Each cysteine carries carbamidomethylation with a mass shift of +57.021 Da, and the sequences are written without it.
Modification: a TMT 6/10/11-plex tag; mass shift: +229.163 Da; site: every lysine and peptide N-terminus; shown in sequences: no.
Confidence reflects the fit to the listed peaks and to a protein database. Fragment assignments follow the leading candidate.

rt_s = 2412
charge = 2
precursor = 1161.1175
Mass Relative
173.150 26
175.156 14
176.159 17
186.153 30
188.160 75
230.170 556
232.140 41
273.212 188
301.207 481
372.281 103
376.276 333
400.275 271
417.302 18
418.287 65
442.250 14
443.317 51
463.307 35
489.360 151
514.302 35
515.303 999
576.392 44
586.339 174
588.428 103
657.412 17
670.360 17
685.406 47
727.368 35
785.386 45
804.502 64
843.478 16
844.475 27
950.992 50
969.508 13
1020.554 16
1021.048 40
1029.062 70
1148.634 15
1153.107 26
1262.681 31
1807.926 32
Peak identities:
  376.28 y1
  489.36 y2
  588.43 y3
  804.50 y5
  1148.63 y8
  1262.68 y9
  301.21 b1
  400.28 b2
  515.30 b3
  586.34 b4
  685.41 b5
  843.48 b7
  273.21 a1
  372.28 a2
  657.41 a5
  230.17 tag ion
Interpretation: AVN[+0.9840]AVGTSENSQESEVIK
Estimated probability: 0.99
Monoisotopic mass: 2320.2164 Da; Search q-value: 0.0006; Protein: Myomesin 2 (Myom2, Q14BI5); Position in protein: 686-703; Organism: Mus musculus; Measured neutral mass: 2320.220 Da; Residues whose order the peaks leave open: G6-T7, S8-E9, S11-E13, S14-E15

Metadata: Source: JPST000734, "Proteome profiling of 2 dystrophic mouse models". Origin (species): Mus musculus. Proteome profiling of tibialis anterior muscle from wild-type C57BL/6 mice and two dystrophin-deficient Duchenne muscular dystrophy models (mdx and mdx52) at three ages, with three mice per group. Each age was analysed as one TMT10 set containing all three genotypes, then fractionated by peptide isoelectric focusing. Conditions of this sample: strain: C57BL/6 background; material: tibialis anterior muscle; health: mixed: healthy and Duchenne muscular dystrophy models; time: 16 weeks of age; multiplexed genotypes: wild type, mdx, mdx52 (3 mice each); fraction: IEF fraction 09. The proteins underwent trypsin digestion. Peptides were fragmented with HCD and the spectra were recorded on Q Exactive.